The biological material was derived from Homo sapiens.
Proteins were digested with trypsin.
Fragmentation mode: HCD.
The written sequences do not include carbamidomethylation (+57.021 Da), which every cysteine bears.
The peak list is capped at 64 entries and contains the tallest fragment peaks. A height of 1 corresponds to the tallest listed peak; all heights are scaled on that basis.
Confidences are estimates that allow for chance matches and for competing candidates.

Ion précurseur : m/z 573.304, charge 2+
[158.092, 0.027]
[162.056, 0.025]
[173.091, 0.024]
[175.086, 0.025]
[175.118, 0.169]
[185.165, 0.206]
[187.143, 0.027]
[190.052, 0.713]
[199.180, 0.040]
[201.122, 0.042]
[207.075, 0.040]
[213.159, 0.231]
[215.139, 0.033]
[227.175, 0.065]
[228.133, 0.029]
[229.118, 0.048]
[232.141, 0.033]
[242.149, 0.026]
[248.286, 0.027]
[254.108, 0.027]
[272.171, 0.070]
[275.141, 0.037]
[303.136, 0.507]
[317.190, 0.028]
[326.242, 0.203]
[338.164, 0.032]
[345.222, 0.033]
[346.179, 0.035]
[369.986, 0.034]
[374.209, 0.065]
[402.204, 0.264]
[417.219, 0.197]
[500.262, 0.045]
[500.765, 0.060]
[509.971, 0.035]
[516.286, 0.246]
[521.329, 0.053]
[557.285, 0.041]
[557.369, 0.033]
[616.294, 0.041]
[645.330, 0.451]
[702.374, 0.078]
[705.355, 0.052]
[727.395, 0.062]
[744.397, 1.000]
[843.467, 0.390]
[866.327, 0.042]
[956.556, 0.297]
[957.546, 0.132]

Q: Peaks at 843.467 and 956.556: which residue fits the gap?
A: The peaks are 113.089 apart, matching leucine or isoleucine (L/I) with residue mass 113.084.

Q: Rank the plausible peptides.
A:
#1 [+42.0106]-M[+15.9949]LVVEVANGR | almost certain, 99%

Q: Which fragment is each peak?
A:
158.092: y1-NH3+
162.056: a1+
175.118: y1+
185.165: int(LV-CO)
190.052: b1+
201.122: int(VE-CO)
213.159: int(LV)
229.118: int(VE)
232.141: y2+
275.141: a2+
303.136: b2+
346.179: y3+
374.209: a3+
402.204: b3+
417.219: y4+
516.286: y5+
645.330: y6+
744.397: y7+
843.467: y8+
956.556: y9+

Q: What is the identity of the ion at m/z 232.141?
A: The ion y2+ gives the peak at m/z 232.141; it corresponds to the last 2 residues (GR), charge 1+.

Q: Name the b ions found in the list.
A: b1, b2 and b3.

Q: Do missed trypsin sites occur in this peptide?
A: None were missed.